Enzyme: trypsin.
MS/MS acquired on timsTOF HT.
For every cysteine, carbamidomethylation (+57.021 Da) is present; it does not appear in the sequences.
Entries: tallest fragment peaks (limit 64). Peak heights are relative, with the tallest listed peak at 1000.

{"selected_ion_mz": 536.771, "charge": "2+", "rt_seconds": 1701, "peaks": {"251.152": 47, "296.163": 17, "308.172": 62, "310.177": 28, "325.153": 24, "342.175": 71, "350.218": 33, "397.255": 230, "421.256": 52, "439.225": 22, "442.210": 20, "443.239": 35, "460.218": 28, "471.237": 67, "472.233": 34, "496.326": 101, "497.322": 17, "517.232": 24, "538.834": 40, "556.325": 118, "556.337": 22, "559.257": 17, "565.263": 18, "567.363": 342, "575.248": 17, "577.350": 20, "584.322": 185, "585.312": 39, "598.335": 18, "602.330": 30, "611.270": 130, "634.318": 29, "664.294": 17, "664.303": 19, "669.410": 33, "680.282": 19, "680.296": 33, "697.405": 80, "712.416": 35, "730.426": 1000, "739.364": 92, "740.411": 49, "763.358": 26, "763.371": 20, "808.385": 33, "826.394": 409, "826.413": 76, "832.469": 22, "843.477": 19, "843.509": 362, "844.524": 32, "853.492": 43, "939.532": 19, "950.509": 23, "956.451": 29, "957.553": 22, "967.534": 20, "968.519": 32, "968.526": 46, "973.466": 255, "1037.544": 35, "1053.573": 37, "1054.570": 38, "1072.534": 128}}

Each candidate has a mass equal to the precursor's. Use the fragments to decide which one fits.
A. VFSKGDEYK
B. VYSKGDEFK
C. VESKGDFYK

Answer: A
Matched fragment ions of the b and y series: 8 for A, 1 for B and 3 for C.

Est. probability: 99%
What each peak is: y(2) at 310.177, y(3) at 439.225, y(5) at 611.270, b(6) at 634.318, y(6) at 739.364, b(7) at 763.358, y(7)-H2O at 808.385, y(7) at 826.394, y(8)-NH3 at 956.451, y(8) at 973.466, parent at 1072.534